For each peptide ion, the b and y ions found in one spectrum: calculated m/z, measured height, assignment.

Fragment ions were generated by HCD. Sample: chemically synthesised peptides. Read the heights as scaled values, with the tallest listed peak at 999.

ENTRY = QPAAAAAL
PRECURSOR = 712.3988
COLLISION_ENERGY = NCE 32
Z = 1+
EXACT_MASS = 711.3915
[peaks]
132.10 255 (y1)
203.14 538 (y2)
226.12 715 (b2)
297.16 999 (b3)
368.19 623 (b4)
439.23 691 (b5)
510.27 819 (b6)
581.30 840 (b7)
END

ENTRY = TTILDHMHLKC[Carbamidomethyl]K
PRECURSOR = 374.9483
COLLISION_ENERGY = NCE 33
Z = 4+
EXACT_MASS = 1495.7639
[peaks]
147.11 848 (y1)
203.10 158 (b2)
274.66 46 (y4++)
307.14 999 (y2)
318.50 57 (y7+++)
343.19 49 (y5++)
356.84 46 (y8+++)
394.54 91 (y9+++)
408.71 107 (y6++)
435.24 347 (y3)
477.24 625 (y7++)
534.76 525 (y8++)
548.32 283 (y4)
591.30 700 (y9++)
647.84 104 (y10++)
685.38 455 (y5)
816.42 290 (y6)
953.48 58 (y7)
END

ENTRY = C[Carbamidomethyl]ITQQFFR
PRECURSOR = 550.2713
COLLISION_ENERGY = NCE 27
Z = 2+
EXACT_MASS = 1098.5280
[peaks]
175.12 57 (y1)
274.12 236 (b2)
322.19 66 (y2)
363.19 7 (y5++)
375.17 85 (b3)
413.71 29 (y6++)
469.26 103 (y3)
470.26 28 (y7++)
503.23 19 (b4)
597.31 155 (y4)
631.29 19 (b5)
725.37 169 (y5)
778.36 9 (b6)
826.42 999 (y6)
925.42 3 (b7)
939.50 33 (y7)
END

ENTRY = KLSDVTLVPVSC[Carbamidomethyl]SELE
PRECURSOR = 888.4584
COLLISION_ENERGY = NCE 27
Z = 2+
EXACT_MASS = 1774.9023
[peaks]
148.06 30 (y1)
242.19 5 (b2)
261.14 119 (y2)
329.22 9 (b3)
390.19 10 (y3)
444.25 14 (b4)
477.22 17 (y4)
477.29 17 (b9++)
526.82 13 (b10++)
543.31 66 (b5)
570.34 12 (b11++)
637.25 21 (y5)
644.36 38 (b6)
693.87 7 (b13++)
724.28 52 (y6)
757.45 174 (b7)
814.93 15 (b15++)
823.35 6 (y7)
856.51 999 (b8)
920.40 719 (y8)
953.57 12 (b9)
1019.47 69 (y9)
1052.64 75 (b10)
1132.56 6 (y10)
1139.67 24 (b11)
1233.60 5 (y11)
1299.70 11 (b12)
1386.73 7 (b13)
1515.77 7 (b14)
END